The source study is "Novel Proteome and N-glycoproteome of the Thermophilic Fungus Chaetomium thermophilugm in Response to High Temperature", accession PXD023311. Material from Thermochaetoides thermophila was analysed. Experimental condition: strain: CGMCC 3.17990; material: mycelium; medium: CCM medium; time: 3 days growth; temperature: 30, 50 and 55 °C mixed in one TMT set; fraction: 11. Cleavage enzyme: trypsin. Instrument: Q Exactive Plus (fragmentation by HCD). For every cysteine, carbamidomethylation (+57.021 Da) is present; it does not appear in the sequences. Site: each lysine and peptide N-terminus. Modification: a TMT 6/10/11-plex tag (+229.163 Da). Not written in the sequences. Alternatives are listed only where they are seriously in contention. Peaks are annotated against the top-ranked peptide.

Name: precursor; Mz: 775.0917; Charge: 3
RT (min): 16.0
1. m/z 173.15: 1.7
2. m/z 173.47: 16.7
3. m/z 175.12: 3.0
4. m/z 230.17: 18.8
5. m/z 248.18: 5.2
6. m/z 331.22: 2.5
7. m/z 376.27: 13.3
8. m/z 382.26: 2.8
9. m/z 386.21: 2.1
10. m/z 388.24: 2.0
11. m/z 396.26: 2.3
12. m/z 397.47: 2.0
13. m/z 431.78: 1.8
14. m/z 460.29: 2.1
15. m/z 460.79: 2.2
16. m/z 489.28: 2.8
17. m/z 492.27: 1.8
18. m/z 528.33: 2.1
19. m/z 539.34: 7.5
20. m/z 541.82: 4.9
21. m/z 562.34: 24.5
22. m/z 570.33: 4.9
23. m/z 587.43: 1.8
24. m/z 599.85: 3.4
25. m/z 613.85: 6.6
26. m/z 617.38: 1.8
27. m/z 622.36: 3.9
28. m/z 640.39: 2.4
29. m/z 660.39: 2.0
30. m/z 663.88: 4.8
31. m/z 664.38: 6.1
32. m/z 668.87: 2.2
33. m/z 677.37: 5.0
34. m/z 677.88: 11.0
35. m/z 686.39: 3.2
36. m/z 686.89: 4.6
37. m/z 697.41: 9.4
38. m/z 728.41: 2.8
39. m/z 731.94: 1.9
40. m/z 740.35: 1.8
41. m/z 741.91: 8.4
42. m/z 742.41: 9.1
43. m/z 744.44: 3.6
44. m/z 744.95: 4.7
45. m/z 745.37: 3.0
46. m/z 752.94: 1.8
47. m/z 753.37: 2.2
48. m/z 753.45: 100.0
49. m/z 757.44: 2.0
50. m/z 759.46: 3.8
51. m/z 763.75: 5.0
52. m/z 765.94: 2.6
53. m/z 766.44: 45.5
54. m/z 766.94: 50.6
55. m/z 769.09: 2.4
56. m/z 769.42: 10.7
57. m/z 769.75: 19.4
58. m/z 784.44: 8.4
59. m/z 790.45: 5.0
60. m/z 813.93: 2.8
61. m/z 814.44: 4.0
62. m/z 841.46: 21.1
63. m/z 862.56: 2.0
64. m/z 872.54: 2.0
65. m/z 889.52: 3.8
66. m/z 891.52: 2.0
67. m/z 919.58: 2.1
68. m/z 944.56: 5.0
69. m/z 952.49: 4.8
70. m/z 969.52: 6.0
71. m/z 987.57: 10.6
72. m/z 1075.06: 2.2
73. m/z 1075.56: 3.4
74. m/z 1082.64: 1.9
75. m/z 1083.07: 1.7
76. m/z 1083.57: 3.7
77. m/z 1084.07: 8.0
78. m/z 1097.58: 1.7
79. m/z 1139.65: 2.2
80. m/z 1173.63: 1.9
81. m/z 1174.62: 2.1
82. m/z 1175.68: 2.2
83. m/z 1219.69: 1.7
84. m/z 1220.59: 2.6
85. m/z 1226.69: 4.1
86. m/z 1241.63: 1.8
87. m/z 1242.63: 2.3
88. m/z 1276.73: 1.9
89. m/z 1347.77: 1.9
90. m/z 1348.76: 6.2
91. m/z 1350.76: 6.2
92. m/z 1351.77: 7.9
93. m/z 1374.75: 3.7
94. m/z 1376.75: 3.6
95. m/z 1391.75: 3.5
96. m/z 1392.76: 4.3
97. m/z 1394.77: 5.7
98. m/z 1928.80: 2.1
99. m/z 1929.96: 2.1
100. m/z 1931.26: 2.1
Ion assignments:
y1 376.27
y2 539.34
y3 640.39
y4 697.41
y5 784.44
y6 841.46
y7 969.52
y8 1097.58
y10 1241.63
b1 587.43
b3^2+ 396.26
b4 862.56
b4^2+ 431.78
b5 919.58
b5^2+ 460.29
b6 1082.64
b6^2+ 541.82
b7 1139.65
b7^2+ 570.33
b8 1226.69
b8^2+ 613.85
b9^2+ 677.88
b10^2+ 741.91
b12^2+ 813.93
y5-H2O 766.44
y7-NH3 952.49
b9-H2O^2+ 668.87
b15-H2O 1929.96
prec-H2O^3+ 769.09
prec-NH3^3+ 769.42
intact tag 230.17
b5^2+ iso1 460.79
b10^2+ iso1 742.41
prec-NH3^3+ iso1 769.75
b12^2+ iso1 814.44
y10 iso1 1242.63
Rank 1: KGFAGYGSQQGSGTYK, very high, 99%
Mods: only the fixed ones
Molecular formula: C96[13C]12H166N23[15N]3O30
Monoisotopic mass: 2322.2577 Da
Intensity explained: 39%
Cleavages seen: 14 of 15
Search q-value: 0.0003
Protein: Exocyst complex component Sec8 (CTHT_0061930, G0SE01)
Residues: 569-584
Protein's organism: Chaetomium thermophilum
Residues the ladder does not order: G2-F3